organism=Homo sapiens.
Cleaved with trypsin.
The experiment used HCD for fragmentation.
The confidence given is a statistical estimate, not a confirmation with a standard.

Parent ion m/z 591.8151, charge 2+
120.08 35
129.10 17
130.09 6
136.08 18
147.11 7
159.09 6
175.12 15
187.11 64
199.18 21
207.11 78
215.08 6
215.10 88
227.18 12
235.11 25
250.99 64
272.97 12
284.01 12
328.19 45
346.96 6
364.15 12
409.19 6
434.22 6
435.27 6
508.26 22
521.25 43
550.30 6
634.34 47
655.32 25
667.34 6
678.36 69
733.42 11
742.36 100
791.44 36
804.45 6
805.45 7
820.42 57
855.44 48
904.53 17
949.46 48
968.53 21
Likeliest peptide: DVLLSFVM[+15.9949]SR (near certain)
Formula: C52H87N13O16S; Matched intensity: 64%; Source protein: Protein FAM234B (FAM234B, A2RU67); Organism: Homo sapiens; Order taken from the database: D1-V2, M8-S9
Fragment assignments:
120.08 imm. F
175.12 y1+
187.11 a2+
199.18 internal LL-CO
207.11 internal SF-CO
215.10 b2+
227.18 internal LL
235.11 internal SF
328.19 b3+
409.19 y3+
508.26 y4+
655.32 y5+
678.36 y6-CH4SO+
742.36 y6+
791.44 y7-CH4SO+
855.44 y7+
904.53 y8-CH4SO+
968.53 y8+